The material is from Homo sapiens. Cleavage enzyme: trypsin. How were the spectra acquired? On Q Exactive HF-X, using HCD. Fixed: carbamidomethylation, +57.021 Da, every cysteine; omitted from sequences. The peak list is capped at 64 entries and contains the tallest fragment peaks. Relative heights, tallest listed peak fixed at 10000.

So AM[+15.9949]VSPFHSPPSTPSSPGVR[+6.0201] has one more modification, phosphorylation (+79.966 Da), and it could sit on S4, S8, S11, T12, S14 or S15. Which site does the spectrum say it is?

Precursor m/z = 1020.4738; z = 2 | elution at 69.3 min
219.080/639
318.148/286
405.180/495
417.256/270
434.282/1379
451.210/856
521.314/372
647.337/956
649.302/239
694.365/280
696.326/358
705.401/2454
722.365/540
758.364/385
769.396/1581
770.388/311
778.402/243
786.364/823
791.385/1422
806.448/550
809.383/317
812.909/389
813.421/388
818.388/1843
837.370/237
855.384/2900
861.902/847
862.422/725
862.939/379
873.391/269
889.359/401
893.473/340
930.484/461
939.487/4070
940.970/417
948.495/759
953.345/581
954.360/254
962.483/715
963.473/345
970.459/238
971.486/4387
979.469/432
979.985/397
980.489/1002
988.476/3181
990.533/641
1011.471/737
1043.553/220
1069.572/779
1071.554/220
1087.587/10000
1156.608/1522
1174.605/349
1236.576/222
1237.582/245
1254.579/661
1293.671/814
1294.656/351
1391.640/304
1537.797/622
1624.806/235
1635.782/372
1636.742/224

With the modification at S8, the peptide reads AM[+15.9949]VSPFHS[+79.9663]PPSTPSSPGVR[+6.0201]. S8 fits y9 at 893.473, y10 at 990.533 and y11 at 1087.587; the alternative, S11, fails to. b7 at 786.364, y15++ at 818.388 and y12 at 1254.579: consistent with S8, not with S4. It is S8, and not T12, that fits y8 at 806.448, y10 at 990.533 and y11 at 1087.587.

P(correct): 99%
Marked peaks: 1087.587 is y11 | 971.486 is parent-H3PO4++ | 988.476 is parent-CH4SO++ | 855.384 is b8-H3PO4 | 705.401 is y7 | 818.388 is y15++ | 769.396 is y15-H3PO4++ | 1156.608 is y12-H3PO4 | 434.282 is y4 | 647.337 is y13-H3PO4++ | 861.902 is y16++ | 786.364 is b7 | 1293.671 is y13-H3PO4 | 1069.572 is y11-H2O | 1011.471 is parent-H2O++ | 1254.579 is y12 | 990.533 is y10 | 219.080 is b2 | 1537.797 is y15-H3PO4 | 806.448 is y8 | 722.365 is b7-CH4SO | 405.180 is b4 | 889.359 is b8-CH4SO | 812.909 is y16-H3PO4++ | 758.364 is a7 | 521.314 is y5 | 1635.782 is y15 | 696.326 is y13++ | 893.473 is y9 | 809.383 is y15-H2O++ | 1391.640 is y13 | 318.148 is b3 | 417.256 is y4-NH3 | 1237.582 is b12-H3PO4 | 649.302 is b6 | 1624.806 is y16-H3PO4 | 1236.576 is y12-H2O